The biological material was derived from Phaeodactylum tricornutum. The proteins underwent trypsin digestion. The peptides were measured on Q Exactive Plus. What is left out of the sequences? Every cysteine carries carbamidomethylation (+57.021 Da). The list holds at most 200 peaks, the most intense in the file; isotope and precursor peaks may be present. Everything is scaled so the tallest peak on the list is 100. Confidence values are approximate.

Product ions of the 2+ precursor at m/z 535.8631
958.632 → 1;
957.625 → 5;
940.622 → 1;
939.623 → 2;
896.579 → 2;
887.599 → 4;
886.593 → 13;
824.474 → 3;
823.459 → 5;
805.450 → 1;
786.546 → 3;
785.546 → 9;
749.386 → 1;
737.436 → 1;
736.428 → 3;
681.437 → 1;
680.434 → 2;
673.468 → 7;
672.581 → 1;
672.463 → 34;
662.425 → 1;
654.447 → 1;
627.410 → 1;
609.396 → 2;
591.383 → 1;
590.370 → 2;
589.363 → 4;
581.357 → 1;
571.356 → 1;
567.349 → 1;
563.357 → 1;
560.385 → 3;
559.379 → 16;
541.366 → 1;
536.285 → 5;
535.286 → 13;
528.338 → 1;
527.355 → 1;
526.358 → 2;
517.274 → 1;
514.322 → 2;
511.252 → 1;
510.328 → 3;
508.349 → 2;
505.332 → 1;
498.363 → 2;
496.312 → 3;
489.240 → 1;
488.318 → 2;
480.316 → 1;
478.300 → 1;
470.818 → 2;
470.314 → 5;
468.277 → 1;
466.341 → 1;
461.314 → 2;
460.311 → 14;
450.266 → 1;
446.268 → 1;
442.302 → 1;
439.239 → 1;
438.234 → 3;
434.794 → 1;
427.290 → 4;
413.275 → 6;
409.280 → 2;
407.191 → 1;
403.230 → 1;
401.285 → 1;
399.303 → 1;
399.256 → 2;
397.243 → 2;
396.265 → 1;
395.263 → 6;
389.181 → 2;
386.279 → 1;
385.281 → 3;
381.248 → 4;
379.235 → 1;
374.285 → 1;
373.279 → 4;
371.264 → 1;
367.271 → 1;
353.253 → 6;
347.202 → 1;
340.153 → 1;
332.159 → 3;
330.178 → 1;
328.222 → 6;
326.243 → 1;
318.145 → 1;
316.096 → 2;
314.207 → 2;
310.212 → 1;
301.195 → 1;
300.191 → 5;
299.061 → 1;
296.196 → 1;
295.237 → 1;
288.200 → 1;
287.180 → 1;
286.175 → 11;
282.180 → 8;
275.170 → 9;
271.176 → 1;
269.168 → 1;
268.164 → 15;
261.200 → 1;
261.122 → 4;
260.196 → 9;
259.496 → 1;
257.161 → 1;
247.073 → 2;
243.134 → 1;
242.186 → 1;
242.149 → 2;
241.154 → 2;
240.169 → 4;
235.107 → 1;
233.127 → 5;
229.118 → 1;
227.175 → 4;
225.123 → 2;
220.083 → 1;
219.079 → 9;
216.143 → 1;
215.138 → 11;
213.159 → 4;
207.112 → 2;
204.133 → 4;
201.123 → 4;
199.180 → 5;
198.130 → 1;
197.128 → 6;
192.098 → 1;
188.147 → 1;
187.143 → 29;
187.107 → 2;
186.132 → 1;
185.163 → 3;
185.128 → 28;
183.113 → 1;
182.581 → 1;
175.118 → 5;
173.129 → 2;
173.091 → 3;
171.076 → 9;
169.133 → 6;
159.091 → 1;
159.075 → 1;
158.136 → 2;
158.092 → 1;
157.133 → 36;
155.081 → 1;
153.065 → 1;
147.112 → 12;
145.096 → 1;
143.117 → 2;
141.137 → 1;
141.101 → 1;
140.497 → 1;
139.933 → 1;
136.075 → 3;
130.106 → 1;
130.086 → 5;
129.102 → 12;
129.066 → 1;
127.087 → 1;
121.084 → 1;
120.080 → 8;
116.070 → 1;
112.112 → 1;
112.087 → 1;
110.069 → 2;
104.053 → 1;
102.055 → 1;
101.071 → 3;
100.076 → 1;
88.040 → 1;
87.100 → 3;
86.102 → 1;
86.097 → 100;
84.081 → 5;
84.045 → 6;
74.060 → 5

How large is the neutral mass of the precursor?
Mass (neutral) 1069.712 Da, computed as (m/z − 1.00728) × 2.

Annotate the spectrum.
immonium T 74.06
immonium K-NH3 84.08
immonium L/I 86.10
immonium L/I isotope 87.10
y1-H2O 129.10
y1-NH3 130.09
y1-H2O isotope 130.11
int. AT-CO 145.10
y1 147.11
int. AT-H2O 155.08
a2 157.13
a2 isotope 158.14
int. AT 173.09
int. SL-CO 173.13
int. SL-H2O 183.11
b2 185.13
int. IV-CO 185.16
b2 isotope 186.13
int. VS 187.11
int. TI-CO 187.14
int. TI-CO isotope 188.15
int. TI-H2O 197.13
int. TI-H2O isotope 198.13
int. II-CO 199.18
int. SL 201.12
int. IV 213.16
int. TI 215.14
int. TI isotope 216.14
int. II 227.18
y2-H2O 242.19
y2 260.20
y2 isotope 261.20
b3-H2O 268.16
b3-H2O isotope 269.17
int. IVS-H2O 282.18
b3 286.18
b3 isotope 287.18
int. SLL-H2O 296.20
int. IVS 300.19
int. IVS isotope 301.20
int. SLL 314.21
int. IIV 326.24
y6-NH3 2+ 328.22
a4 371.26
y3 373.28
y3 isotope 374.29
b4-H2O 381.25
b4 399.26
int. IIVS 413.28
int. TIIV 427.29
y8-H2O 2+ 434.79
y4-H2O 442.30
y4 460.31
y4 isotope 461.31
y9-H2O 2+ 470.31
y9-H2O 2+ isotope 470.82
y5-H2O 541.37
y5 559.38
y5 isotope 560.39
y6-H2O 654.45
y6 672.46
y6 isotope 673.47
b7-H2O 680.43
b7-H2O isotope 681.44
y7 785.55
y7 isotope 786.55
y8 886.59
y8 isotope 887.60
y9-H2O 939.62
y9-H2O isotope 940.62
y9 957.63
y9 isotope 958.63

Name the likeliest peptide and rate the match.
LATIIVSLLK (prob. 99%)

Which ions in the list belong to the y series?
y1, y2, y3, y4, y5, y6, y7, y8 and y9.

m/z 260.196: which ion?
m/z 260.196 is labelled y2, which refers to the last 2 residues (LK), charge 1+.

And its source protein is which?
Large ribosomal subunit protein uL13c (rpl13, A0A6B9XR19), residues 32 to 41.

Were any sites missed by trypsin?
No missed sites.